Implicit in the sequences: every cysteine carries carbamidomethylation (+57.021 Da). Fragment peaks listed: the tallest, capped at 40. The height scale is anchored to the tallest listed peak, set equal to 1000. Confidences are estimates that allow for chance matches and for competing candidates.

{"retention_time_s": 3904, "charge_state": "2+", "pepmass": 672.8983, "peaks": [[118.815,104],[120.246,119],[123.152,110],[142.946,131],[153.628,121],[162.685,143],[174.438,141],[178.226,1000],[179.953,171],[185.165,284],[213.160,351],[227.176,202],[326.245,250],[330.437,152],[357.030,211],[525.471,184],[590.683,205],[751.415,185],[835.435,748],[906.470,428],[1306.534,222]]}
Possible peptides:
* VILIAPFTNTQK | 0.90
Modified residues: none
Elemental formula: C63H105N15O17
Theoretical neutral mass: 1343.7813 Da
Precursor error: +0.6 ppm
Share of listed intensity explained: 38%
Backbone bonds with an ion: 4 of 11
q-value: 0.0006
Source protein: Alpha/beta hydrolase (PBANKA_0918900, A0A509AK26)
Observed mass: 1343.782 Da
Residues whose order the peaks leave open: V1-I2, P6-K12
Peak assignments: 185.17 = a2 | 213.16 = b2 | 326.25 = b3 | 835.44 = y7 | 906.47 = y8

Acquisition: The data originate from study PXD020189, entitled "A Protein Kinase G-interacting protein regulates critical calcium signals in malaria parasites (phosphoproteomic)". Sample: Plasmodium berghei ANKA. The study examines how the cGMP-dependent protein kinase PKG controls calcium signals in malaria parasites through its partner protein ICM1. Phosphoproteomic analysis in Plasmodium berghei gametocytes maps a densely phosphorylated ICM1 region whose phosphorylation depends on PKG activity. Recorded for this sample: strain: ANKA. Digestion of the proteins employed trypsin. Analysis was carried out on Orbitrap Fusion Lumos.